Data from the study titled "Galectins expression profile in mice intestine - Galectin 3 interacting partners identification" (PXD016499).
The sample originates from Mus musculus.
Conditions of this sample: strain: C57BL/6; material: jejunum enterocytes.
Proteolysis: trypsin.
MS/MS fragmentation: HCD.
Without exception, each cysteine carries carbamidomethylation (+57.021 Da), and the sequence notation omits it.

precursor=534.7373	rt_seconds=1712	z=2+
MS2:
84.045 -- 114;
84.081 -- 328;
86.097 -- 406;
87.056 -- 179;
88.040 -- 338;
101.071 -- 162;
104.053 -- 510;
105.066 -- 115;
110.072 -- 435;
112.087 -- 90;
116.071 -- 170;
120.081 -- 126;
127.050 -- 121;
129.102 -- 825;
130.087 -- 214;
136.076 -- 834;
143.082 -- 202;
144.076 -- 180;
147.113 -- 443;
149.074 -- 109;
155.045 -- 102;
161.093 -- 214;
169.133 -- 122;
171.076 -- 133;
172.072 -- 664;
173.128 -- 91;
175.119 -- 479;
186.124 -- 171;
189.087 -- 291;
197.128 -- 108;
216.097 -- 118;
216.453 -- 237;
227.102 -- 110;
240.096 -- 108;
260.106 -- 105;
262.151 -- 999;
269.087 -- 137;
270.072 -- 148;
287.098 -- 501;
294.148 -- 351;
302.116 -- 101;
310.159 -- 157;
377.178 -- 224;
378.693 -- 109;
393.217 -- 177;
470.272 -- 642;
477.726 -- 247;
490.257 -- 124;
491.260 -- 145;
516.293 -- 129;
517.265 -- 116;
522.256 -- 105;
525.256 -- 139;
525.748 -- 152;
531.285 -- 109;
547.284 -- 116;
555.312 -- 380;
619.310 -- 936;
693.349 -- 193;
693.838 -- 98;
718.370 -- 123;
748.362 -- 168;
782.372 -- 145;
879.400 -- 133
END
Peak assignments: 147.113 [y1 +K], 294.148 [y2 +M(+15.99)], 393.217 [y3 +V], 522.256 [y4 +E], 619.310 [y5 +P], 310.159 [y5++], 782.372 [y6 +Y], 172.072 [b2 +NG], 287.098 [b3 +D], 129.102 [y1-H2O], 130.087 [y1-NH3], 555.312 [y5-CH4SO], 155.045 [b2-NH3], 269.087 [b3-H2O], 270.072 [b3-NH3], 87.056 [a1], 144.076 [a2], 84.045 [Imm-E-H2O], 84.081 [Imm-K-NH3], 88.040 [Imm-D], 104.053 [Imm-M], 136.076 [Imm-Y]
Call: NGDYPEVM(+15.99)K (99%)
Mods: oxidation on M8
Theoretical neutral mass: 1067.4594 Da
Error: +0.6 ppm
Intensity explained: 48%
Measured neutral mass: 1067.460 Da
Order taken from the database: N1-G2